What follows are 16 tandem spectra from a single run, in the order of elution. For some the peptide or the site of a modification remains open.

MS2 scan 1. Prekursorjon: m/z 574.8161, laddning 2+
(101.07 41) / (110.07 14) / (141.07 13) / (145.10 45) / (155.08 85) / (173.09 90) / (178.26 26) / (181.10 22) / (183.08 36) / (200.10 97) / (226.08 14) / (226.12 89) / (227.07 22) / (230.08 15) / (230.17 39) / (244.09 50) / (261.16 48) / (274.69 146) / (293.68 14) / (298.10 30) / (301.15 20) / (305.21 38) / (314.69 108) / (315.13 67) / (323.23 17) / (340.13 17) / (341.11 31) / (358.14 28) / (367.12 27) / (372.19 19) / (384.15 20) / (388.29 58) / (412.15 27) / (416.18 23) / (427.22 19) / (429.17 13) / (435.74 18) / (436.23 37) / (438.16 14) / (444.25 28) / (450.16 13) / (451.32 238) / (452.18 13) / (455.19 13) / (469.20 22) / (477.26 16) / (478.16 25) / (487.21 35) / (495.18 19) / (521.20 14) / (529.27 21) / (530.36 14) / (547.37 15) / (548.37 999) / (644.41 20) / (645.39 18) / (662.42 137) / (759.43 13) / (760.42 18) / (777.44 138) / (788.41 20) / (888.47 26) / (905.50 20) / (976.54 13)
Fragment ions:
* 101.07 = immonium Q
* 145.10 = a2
* 155.08 = b2-H2O
* 173.09 = b2
* 200.10 = internal AQ
* 226.12 = b3-H2O
* 230.08 = internal DN
* 244.09 = internal QD
* 301.15 = internal TAQ
* 305.21 = intact tag
* 315.13 = internal AQD
* 358.14 = internal QDN
* 372.19 = b4
* 416.18 = internal TAQD
* 429.17 = internal AQDN
* 444.25 = y5-H2O^2
* 451.32 = y1
* 455.19 = internal QDNP
* 469.20 = b5-H2O
* 487.21 = b5
* 530.36 = y2-H2O
* 548.37 = y2
* 644.41 = y3-H2O
* 645.39 = y3-NH3
* 662.42 = y3
* 759.43 = y4-H2O
* 760.42 = y4-NH3
* 777.44 = y4
* 888.47 = y5-NH3
* 905.50 = y5
* 976.54 = y6
Ranked matches:
#1 ATAQDNPK(+304.21) (0.99)
Modified residues: a TMTpro tag on K8 | Explained intensity: 72% | Bond coverage: 6 of 7 | Measured neutral mass: 1147.618 Da

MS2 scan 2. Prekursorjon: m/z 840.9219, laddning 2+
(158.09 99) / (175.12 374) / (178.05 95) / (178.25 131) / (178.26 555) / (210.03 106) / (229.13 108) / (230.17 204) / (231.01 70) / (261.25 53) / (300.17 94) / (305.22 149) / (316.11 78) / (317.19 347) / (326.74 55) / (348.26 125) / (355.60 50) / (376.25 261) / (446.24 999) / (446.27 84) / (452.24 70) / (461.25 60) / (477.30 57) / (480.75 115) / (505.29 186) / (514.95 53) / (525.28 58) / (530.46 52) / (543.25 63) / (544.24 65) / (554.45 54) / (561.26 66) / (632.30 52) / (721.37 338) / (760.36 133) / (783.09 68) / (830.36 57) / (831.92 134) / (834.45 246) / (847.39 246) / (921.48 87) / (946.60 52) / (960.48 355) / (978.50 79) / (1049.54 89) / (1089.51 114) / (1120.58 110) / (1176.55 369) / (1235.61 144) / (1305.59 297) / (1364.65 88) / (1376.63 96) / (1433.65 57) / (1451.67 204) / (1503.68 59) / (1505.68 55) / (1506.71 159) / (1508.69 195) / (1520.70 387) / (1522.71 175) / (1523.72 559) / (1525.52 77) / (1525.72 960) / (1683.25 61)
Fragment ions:
* 158.09 = y1-NH3
* 175.12 = y1
* 229.13 = y2-NH3
* 300.17 = y3-NH3
* 305.22 = intact tag
* 316.11 = internal ADE
* 317.19 = y3
* 348.26 = a1
* 376.25 = b1
* 446.24 = y4
* 477.30 = a2
* 505.29 = b2
* 543.25 = y5-H2O
* 544.24 = y5-NH3
* 561.26 = y5
* 632.30 = y6
* 721.37 = b4
* 760.36 = y8
* 830.36 = y9-NH3
* 831.92 = prec-H2O^2
* 834.45 = b5
* 847.39 = y9
* 921.48 = b6
* 960.48 = y10
* 978.50 = b7
* 1049.54 = b8
* 1089.51 = y11
* 1120.58 = b9
* 1176.55 = y12
* 1235.61 = b10
* 1305.59 = y13
* 1364.65 = b11
Ranked matches:
#1 (+304.21)-AQ(+0.98)SELSGAADEAAR (0.99)
Modified residues: a TMTpro tag on the N-terminus and deamidation on Q2 | Explained intensity: 54% | Bond coverage: 12 of 13 | Organism: Mus musculus | Measured neutral mass: 1679.829 Da

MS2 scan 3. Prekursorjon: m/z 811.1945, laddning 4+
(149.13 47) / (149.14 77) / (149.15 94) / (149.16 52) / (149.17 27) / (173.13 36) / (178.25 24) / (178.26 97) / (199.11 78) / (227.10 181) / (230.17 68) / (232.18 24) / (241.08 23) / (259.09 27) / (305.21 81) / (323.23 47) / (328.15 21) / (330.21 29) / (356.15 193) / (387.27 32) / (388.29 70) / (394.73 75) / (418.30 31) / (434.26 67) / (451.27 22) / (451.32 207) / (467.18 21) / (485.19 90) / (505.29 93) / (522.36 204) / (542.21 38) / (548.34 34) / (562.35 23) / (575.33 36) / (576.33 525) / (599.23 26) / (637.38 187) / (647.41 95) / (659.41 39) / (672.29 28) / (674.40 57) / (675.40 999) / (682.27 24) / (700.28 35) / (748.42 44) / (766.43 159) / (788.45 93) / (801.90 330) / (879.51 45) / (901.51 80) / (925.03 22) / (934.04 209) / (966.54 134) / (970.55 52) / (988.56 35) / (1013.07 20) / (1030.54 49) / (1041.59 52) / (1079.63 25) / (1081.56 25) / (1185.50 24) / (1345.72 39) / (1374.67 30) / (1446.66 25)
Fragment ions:
* 199.11 = internal TP
* 227.10 = internal PE
* 241.08 = internal EE-H2O
* 259.09 = internal EE
* 305.21 = intact tag
* 328.15 = internal TPE
* 356.15 = internal PEE
* 434.26 = b1
* 451.32 = y1
* 485.19 = internal PEEE
* 505.29 = b2
* 522.36 = y2
* 542.21 = internal PEEEG
* 548.34 = a3
* 562.35 = internal EK(+304.21)
* 576.33 = b3
* 599.23 = internal PEEEGG
* 637.38 = y3
* 647.41 = a4
* 659.41 = internal PEK(+304.21)
* 675.40 = b4
* 748.42 = y4-H2O
* 766.43 = y4
* 788.45 = internal PEK(+304.21)E
* 879.51 = y5
* 925.03 = y11-H2O^2
* 934.04 = y11^2
* 966.54 = y6
* 988.56 = internal PEK(+304.21)EIS
* 1013.07 = y13^2
* 1030.54 = b7
* 1041.59 = y14^2
* 1079.63 = y7
* 1081.56 = b15^2
* 1374.67 = b11
Ranked matches:
#1 (+304.21)-EAAVPEEEGGTPEK(+304.21)EISIEDAK(+304.21) with an M+1 precursor (0.99)
Modified residues: a TMTpro tag on the N-terminus, a TMTpro tag on K14 and a TMTpro tag on K22 | Explained intensity: 72% | Bond coverage: 15 of 21 | Organism: Mus musculus | Measured neutral mass: 3240.749 Da (M+1 peak)

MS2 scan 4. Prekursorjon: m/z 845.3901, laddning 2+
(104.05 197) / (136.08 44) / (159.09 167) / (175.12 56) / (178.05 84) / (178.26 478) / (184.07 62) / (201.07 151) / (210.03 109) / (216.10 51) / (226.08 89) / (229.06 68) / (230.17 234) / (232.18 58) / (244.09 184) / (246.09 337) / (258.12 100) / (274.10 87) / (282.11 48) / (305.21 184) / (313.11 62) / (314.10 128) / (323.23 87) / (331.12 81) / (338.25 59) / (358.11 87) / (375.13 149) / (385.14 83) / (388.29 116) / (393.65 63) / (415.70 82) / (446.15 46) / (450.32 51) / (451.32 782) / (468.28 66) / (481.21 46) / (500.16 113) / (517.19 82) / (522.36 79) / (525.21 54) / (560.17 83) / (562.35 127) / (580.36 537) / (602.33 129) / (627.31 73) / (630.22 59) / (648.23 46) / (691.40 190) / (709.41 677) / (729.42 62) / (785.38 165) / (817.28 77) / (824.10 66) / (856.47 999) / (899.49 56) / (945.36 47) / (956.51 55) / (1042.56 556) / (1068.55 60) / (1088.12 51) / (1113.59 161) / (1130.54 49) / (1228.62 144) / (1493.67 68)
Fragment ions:
* 104.05 = immonium M
* 159.09 = immonium W
* 216.10 = internal NE-CO
* 226.08 = internal NE-H2O
* 229.06 = b2-NH3
* 244.09 = internal NE
* 246.09 = b2
* 258.12 = internal AW
* 274.10 = internal SDA
* 305.21 = intact tag
* 313.11 = internal NES-H2O
* 331.12 = internal NES
* 358.11 = b3-NH3
* 375.13 = b3
* 446.15 = internal NESD
* 451.32 = y1
* 560.17 = b5-NH3
* 562.35 = y2-H2O
* 580.36 = y2
* 630.22 = b6-H2O
* 648.23 = b6
* 691.40 = y3-H2O
* 709.41 = y3
* 817.28 = b7-NH3
* 856.47 = y4
* 1042.56 = y5
* 1113.59 = y6
* 1228.62 = y7
Ranked matches:
#1 MNESDAWFEEK(+304.21) (0.99)
Modified residues: a TMTpro tag on K11 | Explained intensity: 66% | Bond coverage: 9 of 10 | Organism: Mus musculus | Measured neutral mass: 1688.766 Da

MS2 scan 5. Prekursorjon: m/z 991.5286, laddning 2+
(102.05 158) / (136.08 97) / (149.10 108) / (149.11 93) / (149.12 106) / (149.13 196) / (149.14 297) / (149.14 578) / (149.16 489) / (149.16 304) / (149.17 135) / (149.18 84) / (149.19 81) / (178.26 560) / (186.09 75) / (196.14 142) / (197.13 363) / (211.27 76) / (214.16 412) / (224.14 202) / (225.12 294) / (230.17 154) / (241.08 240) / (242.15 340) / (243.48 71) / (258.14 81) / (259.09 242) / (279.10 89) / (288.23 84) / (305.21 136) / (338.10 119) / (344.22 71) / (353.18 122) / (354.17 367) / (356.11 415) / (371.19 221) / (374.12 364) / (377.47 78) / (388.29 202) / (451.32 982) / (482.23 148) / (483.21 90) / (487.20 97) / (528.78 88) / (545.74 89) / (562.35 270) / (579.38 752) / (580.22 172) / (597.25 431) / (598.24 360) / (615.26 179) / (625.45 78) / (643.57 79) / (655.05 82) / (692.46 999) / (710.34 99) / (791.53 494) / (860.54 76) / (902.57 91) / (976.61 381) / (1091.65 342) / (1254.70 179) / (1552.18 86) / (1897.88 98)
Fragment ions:
* 102.05 = immonium E
* 136.08 = immonium Y
* 186.09 = internal GQ
* 214.16 = a2
* 224.14 = b2-H2O
* 225.12 = b2-NH3
* 241.08 = internal EE-H2O
* 242.15 = b2
* 259.09 = internal EE
* 279.10 = internal YD
* 305.21 = intact tag
* 353.18 = b3-H2O
* 354.17 = b3-NH3
* 356.11 = internal EED-H2O
* 371.19 = b3
* 374.12 = internal EED
* 451.32 = y1
* 482.23 = b4-H2O
* 483.21 = b4-NH3
* 487.20 = internal LEED
* 562.35 = y2-NH3
* 579.38 = y2
* 597.25 = b5-H2O
* 598.24 = b5-NH3
* 615.26 = b5
* 692.46 = y3
* 710.34 = b6-H2O
* 791.53 = y4
* 902.57 = y5-NH3
* 976.61 = y6
* 1254.70 = y8
Ranked matches:
#1 QLEEDLYDGQVLQK(+304.21) (0.99)
Modified residues: a TMTpro tag on K14 | Explained intensity: 62% | Bond coverage: 9 of 13 | Organism: Mus musculus | Measured neutral mass: 1981.043 Da

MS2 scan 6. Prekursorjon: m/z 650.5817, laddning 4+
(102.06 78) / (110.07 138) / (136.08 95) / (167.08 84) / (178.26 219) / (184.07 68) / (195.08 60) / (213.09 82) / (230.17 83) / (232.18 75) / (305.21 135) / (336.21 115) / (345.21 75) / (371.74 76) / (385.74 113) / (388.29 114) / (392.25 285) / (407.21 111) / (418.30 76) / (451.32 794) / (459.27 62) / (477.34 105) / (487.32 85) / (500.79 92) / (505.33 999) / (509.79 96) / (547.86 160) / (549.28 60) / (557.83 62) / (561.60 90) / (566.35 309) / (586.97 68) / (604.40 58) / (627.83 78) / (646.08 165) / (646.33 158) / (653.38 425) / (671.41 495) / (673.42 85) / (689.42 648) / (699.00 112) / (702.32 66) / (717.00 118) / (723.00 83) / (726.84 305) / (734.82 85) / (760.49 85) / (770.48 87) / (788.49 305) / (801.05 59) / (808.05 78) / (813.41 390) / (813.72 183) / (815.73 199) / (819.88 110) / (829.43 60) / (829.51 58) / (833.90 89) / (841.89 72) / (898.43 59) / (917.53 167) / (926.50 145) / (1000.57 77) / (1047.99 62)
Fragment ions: no assignments
Ranked matches: unidentified
Measured neutral mass: 2598.298 Da

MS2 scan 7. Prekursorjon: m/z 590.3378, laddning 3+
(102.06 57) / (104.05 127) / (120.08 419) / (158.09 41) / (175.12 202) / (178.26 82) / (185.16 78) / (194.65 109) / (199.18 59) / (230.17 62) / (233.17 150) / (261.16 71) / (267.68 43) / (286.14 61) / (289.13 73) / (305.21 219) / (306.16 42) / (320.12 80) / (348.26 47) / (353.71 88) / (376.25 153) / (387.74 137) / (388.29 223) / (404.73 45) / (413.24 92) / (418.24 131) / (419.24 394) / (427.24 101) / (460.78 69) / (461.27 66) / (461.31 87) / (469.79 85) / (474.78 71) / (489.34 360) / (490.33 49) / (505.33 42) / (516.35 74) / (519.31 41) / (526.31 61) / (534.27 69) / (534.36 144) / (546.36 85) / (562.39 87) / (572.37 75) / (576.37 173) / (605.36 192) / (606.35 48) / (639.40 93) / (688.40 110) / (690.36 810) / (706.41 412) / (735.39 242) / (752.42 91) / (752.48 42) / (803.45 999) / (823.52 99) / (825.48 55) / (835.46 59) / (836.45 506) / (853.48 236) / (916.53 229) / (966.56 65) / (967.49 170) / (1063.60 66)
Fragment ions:
* 104.05 = immonium M
* 120.08 = immonium F
* 158.09 = y1-NH3
* 175.12 = y1
* 233.17 = internal FI-CO
* 261.16 = internal FI
* 267.68 = b2^2
* 286.14 = internal GDL
* 289.13 = y2-NH3
* 305.21 = intact tag
* 306.16 = y2
* 320.12 = internal GDF
* 353.71 = b4^2
* 418.24 = b5-H2O^2
* 419.24 = y3
* 427.24 = b5^2
* 474.78 = b6-H2O^2
* 490.33 = internal K(+304.21)G
* 516.35 = b2-H2O
* 534.27 = y4
* 534.36 = b2
* 605.36 = internal K(+304.21)GD
* 688.40 = b4-H2O
* 690.36 = y6
* 706.41 = b4
* 803.45 = y7
* 825.48 = y12-H2O^2
* 835.46 = b5-H2O
* 836.45 = b5-NH3
* 853.48 = b5
* 916.53 = y8
* 966.56 = b6
* 1063.60 = y9
Ranked matches:
#1 TK(+304.21)GDFILVGDLMR (0.99)
Modified residues: a TMTpro tag on K2 | Explained intensity: 67% | Bond coverage: 9 of 12 | Organism: Mus musculus | Measured neutral mass: 1767.992 Da

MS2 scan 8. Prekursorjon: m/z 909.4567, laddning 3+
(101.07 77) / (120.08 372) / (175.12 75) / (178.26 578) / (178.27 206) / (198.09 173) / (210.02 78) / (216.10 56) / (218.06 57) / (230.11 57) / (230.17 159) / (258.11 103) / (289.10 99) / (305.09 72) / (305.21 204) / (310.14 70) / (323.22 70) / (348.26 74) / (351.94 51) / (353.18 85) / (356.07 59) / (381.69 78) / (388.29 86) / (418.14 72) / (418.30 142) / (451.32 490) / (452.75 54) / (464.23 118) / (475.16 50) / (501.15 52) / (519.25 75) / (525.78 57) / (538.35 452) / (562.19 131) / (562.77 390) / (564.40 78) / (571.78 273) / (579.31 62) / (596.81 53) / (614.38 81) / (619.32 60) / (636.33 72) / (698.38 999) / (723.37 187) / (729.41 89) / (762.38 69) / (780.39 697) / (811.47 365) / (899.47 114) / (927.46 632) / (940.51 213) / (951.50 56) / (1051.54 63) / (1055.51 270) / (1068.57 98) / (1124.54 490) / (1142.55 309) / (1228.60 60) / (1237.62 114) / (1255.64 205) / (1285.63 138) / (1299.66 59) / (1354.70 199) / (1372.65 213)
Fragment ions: no assignments
Ranked matches: no peptide assigned
Measured neutral mass: 2725.348 Da

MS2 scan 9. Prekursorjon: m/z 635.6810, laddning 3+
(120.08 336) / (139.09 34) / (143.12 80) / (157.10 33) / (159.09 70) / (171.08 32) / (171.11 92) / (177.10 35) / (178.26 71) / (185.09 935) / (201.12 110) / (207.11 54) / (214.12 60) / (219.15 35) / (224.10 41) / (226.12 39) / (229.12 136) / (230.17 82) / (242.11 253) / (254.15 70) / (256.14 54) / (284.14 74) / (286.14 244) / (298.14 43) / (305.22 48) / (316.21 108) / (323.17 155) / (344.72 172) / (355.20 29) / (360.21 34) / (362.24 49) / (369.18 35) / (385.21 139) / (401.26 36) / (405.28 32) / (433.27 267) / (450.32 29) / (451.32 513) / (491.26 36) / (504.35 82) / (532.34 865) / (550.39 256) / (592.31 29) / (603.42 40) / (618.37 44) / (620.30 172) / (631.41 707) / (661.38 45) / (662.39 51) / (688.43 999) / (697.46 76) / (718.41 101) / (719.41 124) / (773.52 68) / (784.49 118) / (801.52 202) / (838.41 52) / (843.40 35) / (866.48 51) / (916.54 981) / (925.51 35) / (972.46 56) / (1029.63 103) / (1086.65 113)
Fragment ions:
* 120.08 = immonium F
* 159.09 = immonium W
* 305.22 = intact tag
* 451.32 = y1
* 550.39 = y2
* 697.46 = y3
* 784.49 = y4
* 838.41 = b8
Ranked matches:
#1 FAPPQPAEPWSFVK(+304.21) (0.85)
Modified residues: a TMTpro tag on K14 | Explained intensity: 15% | Bond coverage: 5 of 13 | Measured neutral mass: 1904.021 Da

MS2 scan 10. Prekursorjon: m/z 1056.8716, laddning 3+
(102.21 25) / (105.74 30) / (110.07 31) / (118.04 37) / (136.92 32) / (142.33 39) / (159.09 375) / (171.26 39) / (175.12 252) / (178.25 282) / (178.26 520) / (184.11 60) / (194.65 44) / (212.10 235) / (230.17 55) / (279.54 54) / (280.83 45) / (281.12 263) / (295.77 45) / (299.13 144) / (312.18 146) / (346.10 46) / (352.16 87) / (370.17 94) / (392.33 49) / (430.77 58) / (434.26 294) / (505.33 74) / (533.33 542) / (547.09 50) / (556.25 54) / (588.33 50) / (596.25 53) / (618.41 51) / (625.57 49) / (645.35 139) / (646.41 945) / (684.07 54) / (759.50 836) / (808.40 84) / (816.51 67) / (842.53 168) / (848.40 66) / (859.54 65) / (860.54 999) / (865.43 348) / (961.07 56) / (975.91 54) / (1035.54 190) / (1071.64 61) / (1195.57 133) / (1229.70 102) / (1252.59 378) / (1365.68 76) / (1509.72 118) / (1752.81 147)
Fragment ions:
* 110.07 = immonium H
* 159.09 = immonium W
* 175.12 = y1
* 184.11 = internal PN-CO
* 212.10 = internal PN
* 281.12 = internal PNS-H2O
* 299.13 = internal PNS
* 312.18 = y2
* 370.17 = internal PNSA
* 434.26 = b1
* 505.33 = a2
* 533.33 = b2
* 556.25 = internal PNSAW
* 588.33 = y4
* 618.41 = a3
* 645.35 = y5
* 646.41 = b3
* 759.50 = b4
* 808.40 = y6
* 842.53 = b5-H2O
* 848.40 = y16^2
* 860.54 = b5
* 865.43 = y7
* 1035.54 = y9
* 1071.64 = b7
* 1195.57 = y10
* 1229.70 = b9
* 1252.59 = y11
* 1365.68 = y12
* 1509.72 = y14
* 1752.81 = y17
Ranked matches:
#1 (+304.21)-EVIITPNSAWGGEGSLGC(+57.02)GIGYGYLHR with an M+1 precursor (0.99)
Modified residues: a TMTpro tag on the N-terminus and carbamidomethylation on C18 | Explained intensity: 79% | Bond coverage: 20 of 26 | Organism: Mus musculus | Measured neutral mass: 3167.593 Da (M+1 peak)

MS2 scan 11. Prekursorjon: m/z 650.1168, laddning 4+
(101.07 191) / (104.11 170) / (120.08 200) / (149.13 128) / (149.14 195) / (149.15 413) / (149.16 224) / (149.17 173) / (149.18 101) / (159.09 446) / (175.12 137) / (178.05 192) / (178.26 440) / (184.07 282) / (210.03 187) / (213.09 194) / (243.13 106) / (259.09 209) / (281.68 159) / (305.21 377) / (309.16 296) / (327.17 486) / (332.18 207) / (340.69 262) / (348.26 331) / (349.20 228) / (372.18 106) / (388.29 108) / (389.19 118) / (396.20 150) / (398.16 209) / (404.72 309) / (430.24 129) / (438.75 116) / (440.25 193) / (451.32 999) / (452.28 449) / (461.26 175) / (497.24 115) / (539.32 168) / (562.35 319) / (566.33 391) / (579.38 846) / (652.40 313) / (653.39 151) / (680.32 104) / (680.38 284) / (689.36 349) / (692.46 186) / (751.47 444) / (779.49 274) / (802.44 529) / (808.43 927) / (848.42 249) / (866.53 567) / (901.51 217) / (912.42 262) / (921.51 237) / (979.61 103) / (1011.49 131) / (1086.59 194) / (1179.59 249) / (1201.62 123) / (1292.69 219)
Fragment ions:
* 101.07 = immonium Q
* 120.08 = immonium F
* 281.68 = y2-NH3^2
* 305.21 = intact tag
* 309.16 = internal PTQ-H2O
* 327.17 = internal PTQ
* 372.18 = internal IEE
* 440.25 = internal LPTQ
* 451.32 = y1
* 452.28 = b1
* 562.35 = y2-NH3
* 566.33 = b2
* 579.38 = y2
* 653.39 = y9^2
* 692.46 = y3
* 779.49 = y4
* 808.43 = b4
* 866.53 = y5
* 921.51 = b5
* 979.61 = y6
* 1179.59 = b7
* 1292.69 = b8
Ranked matches:
#1 (+304.21)-FNNQIEELPTQISSLQK(+304.21) (0.99)
Modified residues: a TMTpro tag on the N-terminus and a TMTpro tag on K17 | Explained intensity: 46% | Bond coverage: 12 of 16 | Organism: Mus musculus | Measured neutral mass: 2596.438 Da

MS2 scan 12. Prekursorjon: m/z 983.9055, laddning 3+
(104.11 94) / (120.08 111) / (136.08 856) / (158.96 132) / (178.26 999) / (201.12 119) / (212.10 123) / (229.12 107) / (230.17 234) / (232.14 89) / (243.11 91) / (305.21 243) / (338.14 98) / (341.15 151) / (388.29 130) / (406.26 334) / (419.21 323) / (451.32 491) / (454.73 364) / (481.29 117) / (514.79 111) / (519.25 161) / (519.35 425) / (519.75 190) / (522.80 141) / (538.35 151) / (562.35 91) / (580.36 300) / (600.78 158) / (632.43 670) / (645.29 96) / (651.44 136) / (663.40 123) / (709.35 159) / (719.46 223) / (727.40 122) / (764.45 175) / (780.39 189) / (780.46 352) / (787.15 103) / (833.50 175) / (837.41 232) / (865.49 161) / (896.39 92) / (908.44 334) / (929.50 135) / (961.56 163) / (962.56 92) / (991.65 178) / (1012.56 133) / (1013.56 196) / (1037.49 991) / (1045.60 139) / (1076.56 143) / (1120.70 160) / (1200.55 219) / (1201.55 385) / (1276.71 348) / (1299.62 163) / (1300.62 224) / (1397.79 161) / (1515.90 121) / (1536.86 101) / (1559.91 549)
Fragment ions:
* 232.14 = y2
* 305.21 = intact tag
* 341.15 = internal PEN
* 406.26 = b1
* 519.35 = b2
* 632.43 = b3
* 719.46 = b4
* 780.46 = y11^2
* 833.50 = b5
* 961.56 = b6
* 991.65 = y6
* 1120.70 = y7
* 1276.71 = b9
* 1559.91 = y11
Ranked matches:
#1 (+304.21)-TILSNQTVDIPENVEITLK(+304.21)GR with an M+1 precursor (0.99)
Modified residues: a TMTpro tag on the N-terminus and a TMTpro tag on K19 | Explained intensity: 27% | Bond coverage: 11 of 20 | Measured neutral mass: 2948.695 Da (M+1 peak)

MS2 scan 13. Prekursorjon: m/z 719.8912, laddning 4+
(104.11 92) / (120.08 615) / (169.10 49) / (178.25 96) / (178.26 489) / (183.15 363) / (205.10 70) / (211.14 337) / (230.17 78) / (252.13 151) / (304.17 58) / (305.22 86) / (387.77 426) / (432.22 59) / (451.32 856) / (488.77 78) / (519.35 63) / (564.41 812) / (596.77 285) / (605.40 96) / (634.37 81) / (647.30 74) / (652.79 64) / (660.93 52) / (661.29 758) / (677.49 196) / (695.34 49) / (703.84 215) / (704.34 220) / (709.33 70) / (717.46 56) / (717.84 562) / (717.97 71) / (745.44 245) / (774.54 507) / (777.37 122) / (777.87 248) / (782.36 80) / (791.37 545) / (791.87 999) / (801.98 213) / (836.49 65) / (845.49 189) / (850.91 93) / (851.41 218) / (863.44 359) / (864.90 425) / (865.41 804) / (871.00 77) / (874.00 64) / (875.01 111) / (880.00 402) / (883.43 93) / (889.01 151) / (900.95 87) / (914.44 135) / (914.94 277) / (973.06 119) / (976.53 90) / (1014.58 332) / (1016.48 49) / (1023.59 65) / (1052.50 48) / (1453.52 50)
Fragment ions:
* 120.08 = immonium F
* 169.10 = internal AP
* 183.15 = internal PL-CO
* 205.10 = internal FG
* 211.14 = internal PL
* 304.17 = internal VFG
* 305.22 = intact tag
* 387.77 = y4^2
* 451.32 = y1
* 564.41 = y2
* 596.77 = b11^2
* 661.29 = b12^2
* 677.49 = y3
* 717.84 = b13^2
* 774.54 = y4
* 782.36 = b14-H2O^2
* 791.37 = b14^2
* 791.87 = b14^2 iso1
* 864.90 = b15^2
* 865.41 = b15^2 iso1
* 883.43 = b8
* 914.44 = b16^2
* 914.94 = b16^2 iso1
* 1016.48 = b18^2
Ranked matches:
#1 RPQTVEGDHGDEIFFVFGAPLLK(+304.21) (0.99)
Modified residues: a TMTpro tag on K23 | Explained intensity: 63% | Bond coverage: 12 of 22 | Organism: Mus musculus | Measured neutral mass: 2875.536 Da

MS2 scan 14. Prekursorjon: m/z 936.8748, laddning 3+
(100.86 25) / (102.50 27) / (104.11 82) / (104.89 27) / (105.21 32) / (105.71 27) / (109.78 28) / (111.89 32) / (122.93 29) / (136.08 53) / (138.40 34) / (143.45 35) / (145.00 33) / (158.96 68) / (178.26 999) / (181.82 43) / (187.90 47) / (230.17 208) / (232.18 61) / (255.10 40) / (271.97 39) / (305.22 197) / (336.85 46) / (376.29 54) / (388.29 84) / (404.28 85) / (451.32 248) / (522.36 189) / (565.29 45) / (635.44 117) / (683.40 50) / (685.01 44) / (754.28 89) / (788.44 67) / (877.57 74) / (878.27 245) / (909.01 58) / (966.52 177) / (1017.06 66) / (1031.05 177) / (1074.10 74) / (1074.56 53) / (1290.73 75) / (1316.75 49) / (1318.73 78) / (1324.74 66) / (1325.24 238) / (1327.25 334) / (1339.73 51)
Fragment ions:
* 305.22 = intact tag
* 376.29 = a1
* 404.28 = b1
* 451.32 = y1
* 522.36 = y2
* 635.44 = y3
* 788.44 = b8^2
* 877.57 = y5
* 909.01 = b11^2
* 966.52 = b12^2
* 1031.05 = b13^2
Ranked matches:
#1 (+304.21)-VK(+304.21)NLTEEMAGLDEIIAK(+304.21) + a sodium ion in place of a proton (+21.982 Da) (site open) (0.90)
Organism: Mus musculus | Measured neutral mass: 2807.603 Da

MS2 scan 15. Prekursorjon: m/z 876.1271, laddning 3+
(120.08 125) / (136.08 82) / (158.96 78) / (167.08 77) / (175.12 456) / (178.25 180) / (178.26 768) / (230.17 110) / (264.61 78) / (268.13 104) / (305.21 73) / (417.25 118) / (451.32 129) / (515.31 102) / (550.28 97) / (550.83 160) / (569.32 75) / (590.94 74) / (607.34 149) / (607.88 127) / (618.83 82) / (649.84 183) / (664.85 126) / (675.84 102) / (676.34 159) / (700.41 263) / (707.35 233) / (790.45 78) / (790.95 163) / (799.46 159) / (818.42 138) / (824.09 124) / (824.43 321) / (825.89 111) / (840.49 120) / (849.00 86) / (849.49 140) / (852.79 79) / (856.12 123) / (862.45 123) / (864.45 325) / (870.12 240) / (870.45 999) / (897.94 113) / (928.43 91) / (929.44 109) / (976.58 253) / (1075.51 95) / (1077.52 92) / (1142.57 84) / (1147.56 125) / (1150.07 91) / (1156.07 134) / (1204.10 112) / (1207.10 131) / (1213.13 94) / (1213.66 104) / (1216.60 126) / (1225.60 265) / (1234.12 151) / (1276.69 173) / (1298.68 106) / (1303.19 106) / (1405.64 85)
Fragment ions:
* 136.08 = immonium Y
* 175.12 = y1
* 305.21 = intact tag
* 417.25 = y3
* 607.34 = b8^2
* 649.84 = y12^2
* 664.85 = b9^2
* 707.35 = y13^2
* 825.89 = b13^2
* 870.12 = prec-H2O^3
* 870.45 = prec-NH3^3
* 976.58 = y8
* 1213.66 = b8
* 1298.68 = y12
Ranked matches:
#1 (+304.21)-VSWRPPADDGGADILGYILER + a sodium ion in place of a proton (+21.982 Da) (site open) (0.40)
Measured neutral mass: 2625.359 Da

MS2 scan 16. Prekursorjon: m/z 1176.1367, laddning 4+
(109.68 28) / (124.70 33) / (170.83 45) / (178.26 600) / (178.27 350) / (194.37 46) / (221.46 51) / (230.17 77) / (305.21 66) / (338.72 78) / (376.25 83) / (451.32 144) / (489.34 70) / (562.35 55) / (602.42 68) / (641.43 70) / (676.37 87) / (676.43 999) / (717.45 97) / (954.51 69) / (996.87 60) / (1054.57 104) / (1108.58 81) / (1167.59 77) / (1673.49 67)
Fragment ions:
* 305.21 = intact tag
* 338.72 = y3^2
* 376.25 = b1
* 451.32 = y1
* 489.34 = b2
* 562.35 = y2-NH3
* 602.42 = b3
* 676.43 = y3
* 717.45 = b4
* 954.51 = b18^3
* 1108.58 = b7
Ranked matches:
#1 (+304.21)-ALLDFEDK(+304.21)NGDK(+304.21)VMAGDEWLFEGPGTYIPQK(+304.21) with an M+1 precursor (0.75)
#2 (+304.21)-ALLDFEDK(+304.21)N(+0.98)GDK(+304.21)VMAGDEWLFEGPGTYIPQK(+304.21) (0.10)
Organism: Mus musculus | Measured neutral mass: 4700.518 Da (M+1 peak)

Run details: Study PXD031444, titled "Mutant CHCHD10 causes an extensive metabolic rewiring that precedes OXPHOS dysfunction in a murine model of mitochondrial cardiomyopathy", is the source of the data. Material from Mus musculus was analysed. Conditions of this sample: material: heart. Digested with trypsin. These are HCD spectra acquired on Orbitrap Fusion Lumos.